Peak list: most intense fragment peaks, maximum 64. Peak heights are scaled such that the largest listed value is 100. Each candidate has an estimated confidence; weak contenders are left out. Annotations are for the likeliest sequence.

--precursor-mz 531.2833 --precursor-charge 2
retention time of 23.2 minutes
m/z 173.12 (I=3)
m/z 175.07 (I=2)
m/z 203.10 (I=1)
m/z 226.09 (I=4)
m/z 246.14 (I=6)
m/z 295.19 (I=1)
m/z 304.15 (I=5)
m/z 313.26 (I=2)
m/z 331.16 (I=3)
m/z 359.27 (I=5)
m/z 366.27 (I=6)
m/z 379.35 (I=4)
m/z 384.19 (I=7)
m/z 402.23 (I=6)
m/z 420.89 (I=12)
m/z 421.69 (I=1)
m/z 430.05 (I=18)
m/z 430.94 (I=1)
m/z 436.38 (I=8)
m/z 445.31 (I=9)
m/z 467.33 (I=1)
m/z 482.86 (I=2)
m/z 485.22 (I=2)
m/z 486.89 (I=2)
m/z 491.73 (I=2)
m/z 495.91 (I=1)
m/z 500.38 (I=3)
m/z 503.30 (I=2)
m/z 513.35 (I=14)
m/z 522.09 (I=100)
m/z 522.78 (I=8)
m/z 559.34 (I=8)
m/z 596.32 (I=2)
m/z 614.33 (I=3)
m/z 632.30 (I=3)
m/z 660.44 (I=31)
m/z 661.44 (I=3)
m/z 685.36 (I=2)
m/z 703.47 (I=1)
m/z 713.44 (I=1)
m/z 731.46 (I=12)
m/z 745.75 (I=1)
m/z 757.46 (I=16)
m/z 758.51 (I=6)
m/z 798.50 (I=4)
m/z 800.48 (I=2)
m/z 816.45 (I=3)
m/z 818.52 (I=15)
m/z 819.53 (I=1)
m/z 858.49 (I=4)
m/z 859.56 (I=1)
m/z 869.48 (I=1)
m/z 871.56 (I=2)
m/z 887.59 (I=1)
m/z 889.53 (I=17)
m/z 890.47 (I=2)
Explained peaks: 246.14 [y2+]; 359.27 [y3+]; 559.34 [y5+]; 660.44 [y6+]; 731.46 [y7+]; 366.27 [y7++]; 818.52 [y8+]; 889.53 [y9+]; 445.31 [y9++]; 173.12 [b2+]; 331.16 [b4+]; 402.23 [b5+]; 503.30 [b6+]; 632.30 [b7+]; 816.45 [b9+]; 800.48 [y8-H2O+]; 871.56 [y9-H2O+]; 436.38 [y9-H2O++]; 226.09 [b3-H2O+]; 384.19 [b5-H2O+]; 485.22 [b6-H2O+]; 614.33 [b7-H2O+]; 685.36 [b8-H2O+]; 798.50 [b9-H2O+]; 522.09 [precursor-H2O++]; 661.44 [y6+ iso1]; 819.53 [y8+ iso1]; 890.47 [y9+ iso1]
Match: ATASATEALAR (0.99)
Modifications: none | Chemical formula: C43H76N14O17 | Error: +0.7 ppm | Bonds covered: 8 of 10

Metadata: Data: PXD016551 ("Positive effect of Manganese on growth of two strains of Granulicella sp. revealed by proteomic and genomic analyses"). Material from Granulicella sp. was analysed. The study tests how manganese, the trace element that best enhanced growth, changes the cytosolic proteome of two Acidobacteria strains (Granulicella sp. 5B5 and WH15) isolated from decaying wood. Cultures grown in PSYL5 medium with MnCl2 or without trace elements were harvested at day 4 in triplicate, and protein lanes were cut into gel slices for LC-MS/MS. Sample details: strain: 5B5; genome: CP046444; material: cells (cytosolic protein extract); time: day 4 of growth; medium: PSYL5 medium. The proteins were cleaved with trypsin. These are CID spectra acquired on LTQ Orbitrap Velos. Expect fragment mass errors of up to 0.5 m/z.